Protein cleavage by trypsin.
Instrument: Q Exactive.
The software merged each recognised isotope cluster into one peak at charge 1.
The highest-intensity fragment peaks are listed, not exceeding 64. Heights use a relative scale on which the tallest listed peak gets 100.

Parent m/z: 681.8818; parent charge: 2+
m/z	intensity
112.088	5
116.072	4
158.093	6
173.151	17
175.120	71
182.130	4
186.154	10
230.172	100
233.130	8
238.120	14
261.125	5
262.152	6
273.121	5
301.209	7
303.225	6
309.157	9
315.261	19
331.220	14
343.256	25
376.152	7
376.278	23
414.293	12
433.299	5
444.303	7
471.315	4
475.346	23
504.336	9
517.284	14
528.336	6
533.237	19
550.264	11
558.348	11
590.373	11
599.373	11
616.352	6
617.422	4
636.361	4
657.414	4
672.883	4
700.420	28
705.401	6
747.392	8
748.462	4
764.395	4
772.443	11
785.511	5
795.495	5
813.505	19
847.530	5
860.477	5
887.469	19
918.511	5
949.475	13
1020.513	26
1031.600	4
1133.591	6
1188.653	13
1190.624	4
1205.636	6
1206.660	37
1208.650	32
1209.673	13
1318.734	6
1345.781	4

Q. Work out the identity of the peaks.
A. [(112.09, "imm. R-17"), (158.09, "y1-17"), (175.12, "y1"), (230.17, "cleaved tag"), (273.12, "y2-17"), (315.26, "a1"), (343.26, "b1"), (376.15, "int PYD"), (414.29, "b2"), (471.32, "b3"), (528.34, "b4"), (533.24, "y4-17"), (550.26, "y4"), (599.37, "b5"), (672.88, "prec-18^2"), (700.42, "b6"), (764.40, "y6"), (785.51, "a7"), (795.50, "b7-18"), (813.51, "b7"), (949.48, "y9"), (1020.51, "y10"), (1188.65, "b10")]

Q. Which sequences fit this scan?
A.
- (tmt)-LAGGATLPYDR | firm